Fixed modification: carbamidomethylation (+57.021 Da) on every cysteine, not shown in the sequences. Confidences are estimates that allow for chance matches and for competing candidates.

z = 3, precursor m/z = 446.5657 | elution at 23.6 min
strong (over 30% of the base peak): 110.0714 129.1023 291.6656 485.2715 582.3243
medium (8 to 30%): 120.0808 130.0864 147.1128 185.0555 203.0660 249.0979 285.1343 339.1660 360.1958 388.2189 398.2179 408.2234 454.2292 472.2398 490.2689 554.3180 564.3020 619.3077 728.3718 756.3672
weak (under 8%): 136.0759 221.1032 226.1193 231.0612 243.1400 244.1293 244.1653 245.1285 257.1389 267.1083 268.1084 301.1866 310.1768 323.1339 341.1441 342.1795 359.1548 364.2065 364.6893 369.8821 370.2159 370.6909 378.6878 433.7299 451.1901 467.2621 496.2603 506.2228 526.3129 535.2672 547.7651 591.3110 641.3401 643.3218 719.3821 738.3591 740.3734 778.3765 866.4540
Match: DDKIFHPPSGPK
How sure: almost certain, 99%
Modified residues: none | Molecular formula: C61H92N16O18 | Observed mass: 1336.675 Da
Peak labels: 147.1128: y1, 244.1653: y2, 301.1866: y3, 388.2189: y4, 485.2715: y5, 243.1400: y5^2, 582.3243: y6, 291.6656: y6^2, 719.3821: y7, 360.1958: y7^2, 866.4540: y8, 433.7299: y8^2, 490.2689: y9^2, 554.3180: y10^2, 369.8821: y10^3, 408.2234: y11^3, 231.0612: b2, 359.1548: b3, 472.2398: b4, 619.3077: b5, 756.3672: b6, 378.6878: b6^2, 547.7651: b10^2, 129.1023: y1-18, 130.0864: y1-17, 467.2621: y5-18, 341.1441: b3-18, 454.2292: b4-18, 738.3591: b6-18, 203.0660: a2, 591.3110: a5, 728.3718: a6, 244.1293: int(DK), 257.1389: int(FH-28), 285.1343: int(FH), 339.1660: int(PPSG), 398.2179: int(IFH), 526.3129: int(KIFH), 110.0714: imm(H), 120.0808: imm(F), 370.2159: y10^3 13C

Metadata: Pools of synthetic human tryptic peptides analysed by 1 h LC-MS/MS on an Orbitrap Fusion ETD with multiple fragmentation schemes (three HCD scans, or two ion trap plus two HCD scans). Sample details: run type: standard. MS/MS fragmentation: HCD. Source: synthetic peptides.